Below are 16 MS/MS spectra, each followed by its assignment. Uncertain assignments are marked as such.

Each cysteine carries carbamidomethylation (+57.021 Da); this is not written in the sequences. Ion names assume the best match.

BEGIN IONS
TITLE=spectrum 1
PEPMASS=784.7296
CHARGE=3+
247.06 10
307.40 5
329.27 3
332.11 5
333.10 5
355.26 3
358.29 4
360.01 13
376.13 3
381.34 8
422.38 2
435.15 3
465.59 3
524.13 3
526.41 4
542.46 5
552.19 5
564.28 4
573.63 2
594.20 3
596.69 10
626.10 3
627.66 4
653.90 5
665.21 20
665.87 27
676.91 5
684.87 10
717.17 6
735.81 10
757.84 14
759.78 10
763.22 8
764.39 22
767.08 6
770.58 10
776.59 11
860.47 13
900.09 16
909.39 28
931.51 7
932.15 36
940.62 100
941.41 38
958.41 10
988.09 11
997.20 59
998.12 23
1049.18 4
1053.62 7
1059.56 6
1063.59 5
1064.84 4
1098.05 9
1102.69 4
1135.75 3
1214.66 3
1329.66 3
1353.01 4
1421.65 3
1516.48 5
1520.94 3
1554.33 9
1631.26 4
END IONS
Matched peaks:
y15(2+) 940.62
y16(2+) or b16(2+) 997.20
b7 909.39
y11(2+) or y16(3+) 665.21
y14(2+) 860.47
b3 or y3 360.01
b16-H2O(2+) or y16-H2O(2+) 988.09
b2 247.06
b6-NH3 763.22
y15-H2O(2+) 931.51
y17(2+) 1053.62
b12 1516.48
a3 332.11
y9 1102.69
Sequence: [Delta:H(2)C(2)]-YGIICM[Oxidation]EDLIHEIYTVGKR, probable, 85%; else something unlisted, outside chance, 15%
Error: +0.7 ppm

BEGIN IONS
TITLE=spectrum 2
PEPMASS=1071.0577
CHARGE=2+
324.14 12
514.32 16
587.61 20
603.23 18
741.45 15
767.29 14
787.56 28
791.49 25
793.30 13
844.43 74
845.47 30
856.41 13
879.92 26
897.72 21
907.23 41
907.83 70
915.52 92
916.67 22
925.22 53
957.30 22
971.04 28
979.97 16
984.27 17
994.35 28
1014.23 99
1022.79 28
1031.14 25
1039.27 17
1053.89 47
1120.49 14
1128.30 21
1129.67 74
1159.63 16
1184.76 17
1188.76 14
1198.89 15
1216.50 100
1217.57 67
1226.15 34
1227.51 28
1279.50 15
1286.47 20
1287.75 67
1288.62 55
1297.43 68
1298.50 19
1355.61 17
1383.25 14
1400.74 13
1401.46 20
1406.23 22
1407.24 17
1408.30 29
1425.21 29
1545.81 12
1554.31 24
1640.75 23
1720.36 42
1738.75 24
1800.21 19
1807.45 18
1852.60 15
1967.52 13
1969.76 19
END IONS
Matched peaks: no assignments
Sequence: no peptide assigned

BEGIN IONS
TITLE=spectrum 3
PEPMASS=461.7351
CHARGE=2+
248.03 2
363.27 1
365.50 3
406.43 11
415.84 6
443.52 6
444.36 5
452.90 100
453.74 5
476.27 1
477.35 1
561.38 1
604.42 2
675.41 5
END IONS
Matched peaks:
precursor-H2O(2+) 452.90
y6 675.41
y5 604.42
y3 363.27
Sequence: GW[Trp->Kynurenin]AQLTDK, favoured, 75%; else something unlisted, outside chance, 25%

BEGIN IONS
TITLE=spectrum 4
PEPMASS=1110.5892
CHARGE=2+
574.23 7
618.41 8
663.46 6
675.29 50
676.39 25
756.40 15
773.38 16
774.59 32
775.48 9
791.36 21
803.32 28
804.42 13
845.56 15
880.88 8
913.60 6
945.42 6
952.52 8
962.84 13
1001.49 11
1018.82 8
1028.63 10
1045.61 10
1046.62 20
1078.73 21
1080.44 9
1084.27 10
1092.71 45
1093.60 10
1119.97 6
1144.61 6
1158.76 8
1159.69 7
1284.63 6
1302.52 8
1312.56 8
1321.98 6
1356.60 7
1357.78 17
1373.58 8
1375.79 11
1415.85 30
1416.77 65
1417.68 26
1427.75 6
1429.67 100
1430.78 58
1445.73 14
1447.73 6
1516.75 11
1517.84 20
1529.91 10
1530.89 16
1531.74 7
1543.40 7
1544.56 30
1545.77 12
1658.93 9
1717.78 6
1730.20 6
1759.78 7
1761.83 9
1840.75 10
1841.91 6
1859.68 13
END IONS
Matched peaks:
y15 1429.67
y15+i 1430.78
y7 675.29
y8 774.59
y7+i 676.39
b7 791.36
b13-H2O 1357.78
y16 1530.89
b7-H2O 773.38
y9 845.56
y8-H2O 756.40
b19 1859.68
y20(2+) 1001.49
b13 1375.79
b10-NH3 1045.61
y17 1658.93
y8+i 775.48
y12 1158.76
y6 618.41
y18 1759.78
y16+i 1531.74
b11-NH3 1144.61
Sequence: AFELTQTPSSVE[Methyl]AAVGGTVTIK, uncertain, 50%; else something unlisted, uncertain, 50%

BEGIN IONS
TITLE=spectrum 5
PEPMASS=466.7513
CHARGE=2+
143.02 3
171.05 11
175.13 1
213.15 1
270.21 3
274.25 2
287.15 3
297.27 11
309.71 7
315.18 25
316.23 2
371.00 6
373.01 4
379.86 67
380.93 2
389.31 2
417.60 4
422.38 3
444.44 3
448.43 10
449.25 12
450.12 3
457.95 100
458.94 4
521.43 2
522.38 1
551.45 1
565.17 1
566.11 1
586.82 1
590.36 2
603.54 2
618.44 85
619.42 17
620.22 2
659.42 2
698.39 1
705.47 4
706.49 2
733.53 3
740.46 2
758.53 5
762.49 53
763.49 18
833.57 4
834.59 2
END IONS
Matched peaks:
precursor-H2O(2+) 457.95
y5 618.44
y7 762.49
b4 315.18
y7+i 763.49
y5+i 619.42
b4-H2O 297.27
b2 171.05
y5(2+) 309.71
b8 758.53
y8 833.57
y6 705.47
y8(2+) 417.60
y4 521.43
b7 659.42
y8+i 834.59
Sequence: VAGSPGW[Trp->Kynurenin]VR, probable, 85%; else something unlisted, outside chance, 15%
Error: +0.5 ppm

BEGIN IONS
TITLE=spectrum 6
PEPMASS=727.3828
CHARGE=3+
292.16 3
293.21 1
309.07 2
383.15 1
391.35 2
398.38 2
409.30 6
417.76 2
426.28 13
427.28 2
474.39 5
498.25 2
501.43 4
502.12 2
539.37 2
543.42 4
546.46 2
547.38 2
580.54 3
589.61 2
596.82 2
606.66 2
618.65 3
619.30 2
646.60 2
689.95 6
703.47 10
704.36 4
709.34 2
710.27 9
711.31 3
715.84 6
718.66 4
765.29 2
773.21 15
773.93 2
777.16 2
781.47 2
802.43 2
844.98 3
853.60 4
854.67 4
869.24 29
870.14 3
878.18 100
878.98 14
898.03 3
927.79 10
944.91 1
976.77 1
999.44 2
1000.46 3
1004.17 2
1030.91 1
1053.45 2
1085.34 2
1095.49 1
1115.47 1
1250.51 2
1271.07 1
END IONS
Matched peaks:
y17(2+) 878.18
y17-H2O(2+) 869.24
y15(2+) 773.21
b4 426.28
y7 703.47
y18(2+) 927.79
b13(2+) 689.95
b4-NH3 409.30
y4 474.39
y7+i 704.36
y11(2+) 543.42
b17-H2O(2+) 844.98
y6 646.60
b10-H2O(2+) 539.37
b4+i 427.28
b6-NH3 619.30
Sequence: NPDVPLPSKFPGEVGTAGE[Methyl]VR, uncertain, 40%; else something unlisted, uncertain, 60%

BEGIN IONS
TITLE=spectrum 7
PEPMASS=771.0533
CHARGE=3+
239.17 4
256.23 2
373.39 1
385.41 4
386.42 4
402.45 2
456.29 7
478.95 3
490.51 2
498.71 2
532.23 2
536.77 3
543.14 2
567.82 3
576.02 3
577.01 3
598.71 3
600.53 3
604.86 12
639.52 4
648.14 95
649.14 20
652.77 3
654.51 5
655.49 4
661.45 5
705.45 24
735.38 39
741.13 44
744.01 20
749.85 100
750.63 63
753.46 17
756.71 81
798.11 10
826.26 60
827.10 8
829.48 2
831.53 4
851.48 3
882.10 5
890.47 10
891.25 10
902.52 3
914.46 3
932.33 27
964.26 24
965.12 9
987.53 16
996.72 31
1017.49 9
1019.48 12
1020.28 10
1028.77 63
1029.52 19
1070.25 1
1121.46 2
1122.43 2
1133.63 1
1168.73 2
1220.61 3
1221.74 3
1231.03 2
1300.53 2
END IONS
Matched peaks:
y15(2+) 648.14
y22(2+) 1028.77
y19(2+) 826.26
y17(2+) 741.13
y11 996.72
y16(2+) 705.45
y21(2+) 964.26
y22-H2O(2+) 1019.48
y20(2+) 890.47
b9 1017.49
b5 661.45
b2-NH3 239.17
b3 385.41
b7 831.53
b8 902.52
y13(2+) 576.02
y9-NH3 851.48
b4 532.23
y11(2+) 498.71
b2 256.23
Sequence: [Delta:H(2)C(2)]-TKEM[Oxidation]EGLADSGPGGAGRPAAVAAR, outside chance, 35%; else something unlisted, favoured, 65%

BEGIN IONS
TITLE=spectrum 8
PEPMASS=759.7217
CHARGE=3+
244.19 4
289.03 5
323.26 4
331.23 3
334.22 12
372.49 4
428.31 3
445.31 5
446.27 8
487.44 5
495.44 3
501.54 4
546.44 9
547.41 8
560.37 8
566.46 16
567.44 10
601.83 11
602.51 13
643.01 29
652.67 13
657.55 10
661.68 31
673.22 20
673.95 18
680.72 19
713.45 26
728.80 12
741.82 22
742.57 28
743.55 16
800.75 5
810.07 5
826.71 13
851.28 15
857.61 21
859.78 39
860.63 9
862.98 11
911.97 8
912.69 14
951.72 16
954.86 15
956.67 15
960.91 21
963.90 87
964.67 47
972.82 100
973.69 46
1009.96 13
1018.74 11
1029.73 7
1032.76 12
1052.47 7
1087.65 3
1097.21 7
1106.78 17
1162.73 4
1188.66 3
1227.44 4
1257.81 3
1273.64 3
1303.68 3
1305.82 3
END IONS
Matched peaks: no assignments
Sequence: no peptide assigned

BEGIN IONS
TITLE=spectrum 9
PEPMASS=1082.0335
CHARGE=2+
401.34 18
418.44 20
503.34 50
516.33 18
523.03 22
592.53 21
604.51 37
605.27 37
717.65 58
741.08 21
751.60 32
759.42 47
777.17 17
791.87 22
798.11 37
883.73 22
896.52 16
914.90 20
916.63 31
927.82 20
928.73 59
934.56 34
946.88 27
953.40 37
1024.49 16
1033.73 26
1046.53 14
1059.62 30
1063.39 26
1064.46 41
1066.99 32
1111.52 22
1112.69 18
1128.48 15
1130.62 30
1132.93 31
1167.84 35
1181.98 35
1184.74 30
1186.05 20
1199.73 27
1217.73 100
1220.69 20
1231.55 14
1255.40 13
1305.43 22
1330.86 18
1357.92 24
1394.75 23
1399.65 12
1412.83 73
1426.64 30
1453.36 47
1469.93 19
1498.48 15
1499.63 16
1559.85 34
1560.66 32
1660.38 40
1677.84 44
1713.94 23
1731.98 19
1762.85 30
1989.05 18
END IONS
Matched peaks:
y10 1217.73
b12 1412.83
b8-H2O 928.73
y4 503.34
y5 604.51
b13 1559.85
b13+i 1560.66
y6 751.60
y14 1762.85
y9 1130.62
b8 946.88
y10-H2O 1199.73
b9 1033.73
b15-H2O 1713.94
b12-H2O 1394.75
b15 1731.98
b4 401.34
y11 1330.86
b17 1989.05
y7-H2O 896.52
Sequence: TVTVW[Trp->Kynurenin]ELISSEYFTAEQR, probable, 85%; else something unlisted, outside chance, 15%
Error: -0.3 ppm

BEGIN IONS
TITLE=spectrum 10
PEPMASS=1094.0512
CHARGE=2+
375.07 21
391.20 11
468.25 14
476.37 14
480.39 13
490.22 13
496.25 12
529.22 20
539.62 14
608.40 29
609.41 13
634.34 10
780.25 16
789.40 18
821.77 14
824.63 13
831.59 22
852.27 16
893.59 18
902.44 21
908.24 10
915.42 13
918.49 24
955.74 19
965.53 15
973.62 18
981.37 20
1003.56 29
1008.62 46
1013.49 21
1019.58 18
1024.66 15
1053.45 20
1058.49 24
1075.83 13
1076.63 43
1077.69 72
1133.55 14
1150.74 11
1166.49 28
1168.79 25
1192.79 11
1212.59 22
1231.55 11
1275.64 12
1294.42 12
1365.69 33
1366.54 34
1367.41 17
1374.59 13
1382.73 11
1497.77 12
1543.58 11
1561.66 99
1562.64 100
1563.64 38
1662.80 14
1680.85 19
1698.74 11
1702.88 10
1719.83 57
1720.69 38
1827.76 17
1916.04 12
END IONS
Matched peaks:
y14+i 1562.64
y14 1561.66
y16 1719.83
y16+i 1720.69
y12+i 1366.54
y12 1365.69
b6-H2O 608.40
b10-H2O 1003.56
y10 1166.49
b11 1168.79
y8 918.49
y3 375.07
b16-NH3 1680.85
y9 1019.58
y7 789.40
b9 893.59
y15 1662.80
b4 468.25
y4 490.22
y11 1294.42
b11-H2O 1150.74
y16-NH3 1702.88
Sequence: ILLQGTPVAQM[Oxidation]TEDAIDGE[Methyl]R, favoured, 75%; else ILLQGTPVAQM[Oxidation]TEDAID[Methyl]GER, outside chance, 10%; else something unlisted, outside chance, 15%
The fragments leave the site open.

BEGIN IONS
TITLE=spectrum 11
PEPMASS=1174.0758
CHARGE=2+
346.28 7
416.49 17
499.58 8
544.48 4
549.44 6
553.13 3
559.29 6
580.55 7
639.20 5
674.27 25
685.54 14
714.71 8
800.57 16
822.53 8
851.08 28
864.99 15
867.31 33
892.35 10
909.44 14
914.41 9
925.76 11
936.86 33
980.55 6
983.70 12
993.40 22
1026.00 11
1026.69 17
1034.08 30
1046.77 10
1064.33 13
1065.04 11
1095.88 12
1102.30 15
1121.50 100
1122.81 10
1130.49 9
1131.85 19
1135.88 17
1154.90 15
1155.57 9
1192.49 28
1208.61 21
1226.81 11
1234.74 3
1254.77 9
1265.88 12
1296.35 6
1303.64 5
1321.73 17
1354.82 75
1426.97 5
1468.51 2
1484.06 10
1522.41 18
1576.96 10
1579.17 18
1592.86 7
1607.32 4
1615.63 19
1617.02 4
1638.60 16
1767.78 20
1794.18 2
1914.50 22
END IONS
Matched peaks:
y10 1121.50
b14 1354.82
y11 1192.49
y8 993.40
b12-H2O 1208.61
b10 1026.69
y3 416.49
y12 1321.73
b13-H2O 1265.88
b12 1226.81
b15 1484.06
b11 1155.57
b5 499.58
y15 1592.86
y12-H2O 1303.64
Sequence: VSLQALE[Methyl]AEAEAGAETEAM[Oxidation]LQR, outside chance, 30%; else something unlisted, favoured, 70%

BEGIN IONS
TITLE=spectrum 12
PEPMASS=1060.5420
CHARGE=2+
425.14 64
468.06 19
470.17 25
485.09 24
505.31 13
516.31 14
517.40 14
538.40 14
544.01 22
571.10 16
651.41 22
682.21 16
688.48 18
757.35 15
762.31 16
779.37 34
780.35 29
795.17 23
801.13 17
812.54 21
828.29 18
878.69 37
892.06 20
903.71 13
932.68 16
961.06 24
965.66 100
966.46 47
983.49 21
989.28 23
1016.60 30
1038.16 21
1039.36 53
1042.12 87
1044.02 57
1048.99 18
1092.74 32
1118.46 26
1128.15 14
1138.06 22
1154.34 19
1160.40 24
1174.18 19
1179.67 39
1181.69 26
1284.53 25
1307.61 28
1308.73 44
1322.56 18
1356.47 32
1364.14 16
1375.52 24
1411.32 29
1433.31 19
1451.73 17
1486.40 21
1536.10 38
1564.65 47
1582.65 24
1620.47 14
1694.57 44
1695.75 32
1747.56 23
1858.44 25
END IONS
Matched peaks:
y8 965.66
y3 425.14
y8+i 966.46
y10 1179.67
y13 1536.10
y7 878.69
y6 779.37
y11 1307.61
y5 651.41
b7 812.54
b10 1154.34
b12-H2O 1322.56
b13-NH3 1451.73
y6-NH3 762.31
y4 538.40
Sequence: AYDSFDIQLTSVQLLYSR isolated at M+1, secure, 99%

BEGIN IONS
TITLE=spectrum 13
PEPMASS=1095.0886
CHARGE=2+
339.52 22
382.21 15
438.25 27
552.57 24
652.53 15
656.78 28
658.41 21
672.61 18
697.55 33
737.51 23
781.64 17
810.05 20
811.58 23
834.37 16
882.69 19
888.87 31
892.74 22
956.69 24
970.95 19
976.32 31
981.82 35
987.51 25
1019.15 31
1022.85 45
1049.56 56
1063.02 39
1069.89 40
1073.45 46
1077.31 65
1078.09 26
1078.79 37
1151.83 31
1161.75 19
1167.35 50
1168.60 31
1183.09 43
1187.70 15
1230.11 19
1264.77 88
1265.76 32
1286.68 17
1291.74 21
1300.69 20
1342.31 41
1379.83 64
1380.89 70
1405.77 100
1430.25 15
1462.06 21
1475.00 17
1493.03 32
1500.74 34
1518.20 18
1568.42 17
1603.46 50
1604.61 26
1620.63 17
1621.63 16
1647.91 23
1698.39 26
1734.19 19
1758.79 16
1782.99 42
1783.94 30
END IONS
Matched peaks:
y11 1264.77
y12 1379.83
y9 1022.85
b16 1782.99
b6 697.55
y11+i 1265.76
y13 1493.03
y10 1151.83
b16+i 1783.94
b4-H2O 438.25
b5-NH3 552.57
y15 1734.19
y13-H2O 1475.00
Sequence: [Delta:H(2)C(2)]-VNDTIQIDLETGKITDFIK, probable, 85%; else something unlisted, outside chance, 15%
Error: -0.0 ppm

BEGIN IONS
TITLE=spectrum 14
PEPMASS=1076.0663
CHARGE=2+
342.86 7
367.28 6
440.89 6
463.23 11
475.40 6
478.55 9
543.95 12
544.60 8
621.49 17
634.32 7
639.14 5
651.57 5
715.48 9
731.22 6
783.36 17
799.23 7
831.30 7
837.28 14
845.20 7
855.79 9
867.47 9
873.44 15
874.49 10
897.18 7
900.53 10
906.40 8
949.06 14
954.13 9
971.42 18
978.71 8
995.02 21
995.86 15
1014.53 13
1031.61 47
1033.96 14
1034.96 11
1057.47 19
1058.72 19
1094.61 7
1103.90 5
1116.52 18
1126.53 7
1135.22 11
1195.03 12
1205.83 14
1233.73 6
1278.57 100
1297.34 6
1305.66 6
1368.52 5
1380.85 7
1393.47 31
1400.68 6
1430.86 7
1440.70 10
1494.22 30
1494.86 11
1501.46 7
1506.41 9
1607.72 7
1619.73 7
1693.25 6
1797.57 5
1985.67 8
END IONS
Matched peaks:
y11 1278.57
y12 1393.47
b10 1057.47
y6 783.36
b8 873.44
y13 1494.86
b8+i 874.49
y9 1094.61
y14 1607.72
b13 1368.52
b6-H2O 639.14
Sequence: ELLSTITDPSVIVM[Oxidation]ADW[Trp->Kynurenin]LK, outside chance, 35%; else something unlisted, favoured, 65%

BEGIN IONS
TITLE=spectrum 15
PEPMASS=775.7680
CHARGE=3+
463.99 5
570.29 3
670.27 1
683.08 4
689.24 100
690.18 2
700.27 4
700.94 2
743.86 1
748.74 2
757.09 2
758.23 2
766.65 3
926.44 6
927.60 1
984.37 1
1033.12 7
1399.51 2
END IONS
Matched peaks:
y18(3+) 689.24
y18(2+) 1033.12
y8 926.44
y8(2+) 463.99
y18-H2O(3+) 683.08
b12(2+) 700.27
b12 1399.51
y8+i 927.60
Sequence: LFPPW[Trp->Kynurenin]IKPADTEPPPLLVYK, outside chance, 35%; else something unlisted, favoured, 65%

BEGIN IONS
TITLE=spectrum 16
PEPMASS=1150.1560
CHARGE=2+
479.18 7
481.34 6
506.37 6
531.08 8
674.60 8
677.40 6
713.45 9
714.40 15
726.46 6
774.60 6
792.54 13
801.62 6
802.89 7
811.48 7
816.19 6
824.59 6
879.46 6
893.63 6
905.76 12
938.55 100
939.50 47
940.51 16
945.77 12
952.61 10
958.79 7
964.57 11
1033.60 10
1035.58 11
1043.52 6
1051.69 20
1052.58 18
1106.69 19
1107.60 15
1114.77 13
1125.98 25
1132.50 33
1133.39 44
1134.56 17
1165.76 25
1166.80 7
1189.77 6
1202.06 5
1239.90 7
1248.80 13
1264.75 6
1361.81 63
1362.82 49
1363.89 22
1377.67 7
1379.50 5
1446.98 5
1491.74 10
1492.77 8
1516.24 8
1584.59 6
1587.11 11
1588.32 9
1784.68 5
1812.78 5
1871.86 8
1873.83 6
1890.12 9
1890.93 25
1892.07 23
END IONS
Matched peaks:
y9 938.55
b13 1361.81
b13+i 1362.82
y9+i 939.50
y11 1165.76
y10 1051.69
a11 1106.69
b8-NH3 792.54
b12 1248.80
y18(2+) 945.77
b9-NH3 905.76
b10 1035.58
b15 1587.11
y10-H2O 1033.60
y7 713.45
y18 1890.12
y11+i 1166.80
y13 1377.67
a5 479.18
y12 1264.75
y8-NH3 824.59
Sequence: [Delta:H(2)C(2)]-VANVPNTSLLVNIPQPTPASLK, uncertain, 40%; else something unlisted, uncertain, 60%

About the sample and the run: Source organism: Homo sapiens. Proteins were subjected to digestion with trypsin. Fragments were measured at unit resolution, so match them within 0.5 m/z.